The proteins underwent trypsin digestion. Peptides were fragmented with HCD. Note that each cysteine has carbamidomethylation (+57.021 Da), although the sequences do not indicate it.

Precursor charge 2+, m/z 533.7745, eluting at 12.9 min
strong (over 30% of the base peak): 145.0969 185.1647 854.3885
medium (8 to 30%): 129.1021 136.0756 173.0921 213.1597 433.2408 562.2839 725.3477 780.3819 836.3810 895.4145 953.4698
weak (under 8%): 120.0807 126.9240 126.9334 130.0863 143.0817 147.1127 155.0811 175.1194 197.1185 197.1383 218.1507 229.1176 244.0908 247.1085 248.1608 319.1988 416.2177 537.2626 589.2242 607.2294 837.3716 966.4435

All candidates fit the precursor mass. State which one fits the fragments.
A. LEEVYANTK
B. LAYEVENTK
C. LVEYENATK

Result: C, LVEYENATK.

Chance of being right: 0.99
Ion assignments: [(129.1021, "y1-18"), (130.0863, "y1-17"), (136.0756, "imm Y"), (145.0969, "internal AT-28"), (147.1127, "y1"), (155.0811, "internal AT-18"), (173.0921, "internal AT"), (185.1647, "a2"), (213.1597, "b2"), (229.1176, "internal VE"), (244.0908, "internal EN"), (248.1608, "y2"), (319.1988, "y3"), (416.2177, "y4-17"), (433.2408, "y4"), (562.2839, "y5"), (725.3477, "y6"), (836.3810, "y7-18"), (837.3716, "y7-17"), (854.3885, "y7"), (953.4698, "y8")]